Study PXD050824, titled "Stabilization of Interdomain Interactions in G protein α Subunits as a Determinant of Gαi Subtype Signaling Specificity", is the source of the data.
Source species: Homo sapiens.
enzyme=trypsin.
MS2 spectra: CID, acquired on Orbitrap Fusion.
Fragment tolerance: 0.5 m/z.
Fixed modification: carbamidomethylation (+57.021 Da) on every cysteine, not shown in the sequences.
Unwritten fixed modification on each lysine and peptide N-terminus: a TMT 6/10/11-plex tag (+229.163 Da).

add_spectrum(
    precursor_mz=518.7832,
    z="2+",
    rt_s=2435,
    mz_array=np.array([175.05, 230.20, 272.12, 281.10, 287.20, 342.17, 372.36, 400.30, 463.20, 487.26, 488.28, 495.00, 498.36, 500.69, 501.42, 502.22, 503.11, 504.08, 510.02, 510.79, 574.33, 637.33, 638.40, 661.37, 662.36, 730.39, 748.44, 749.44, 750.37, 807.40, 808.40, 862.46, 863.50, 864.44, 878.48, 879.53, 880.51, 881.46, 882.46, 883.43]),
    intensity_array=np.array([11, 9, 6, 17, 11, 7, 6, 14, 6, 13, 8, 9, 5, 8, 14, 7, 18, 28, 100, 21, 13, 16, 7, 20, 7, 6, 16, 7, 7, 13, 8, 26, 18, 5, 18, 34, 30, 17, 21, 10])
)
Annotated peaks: {"y1": 175.05, "y2-NH3": 272.12, "b1": 287.20, "a2": 372.36, "b2": 400.30, "y4": 463.20, "b3": 487.26, "precursor-H2O++": 510.02, "b4": 574.33, "y6": 637.33, "y6 iso1": 638.40, "b5": 661.37, "b5 iso1": 662.36, "b6-H2O": 730.39, "b6": 748.44, "b6 iso1": 749.44, "b7": 862.46, "b7 iso1": 863.50}
Rank 1: GLSSSSNR, almost certain, 99%
Mods: only the fixed ones
Elemental formula: C38[13C]4H74N13[15N]O16
Explained intensity: 49%
Cleavages seen: 7 of 7
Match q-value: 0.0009
Species: Homo sapiens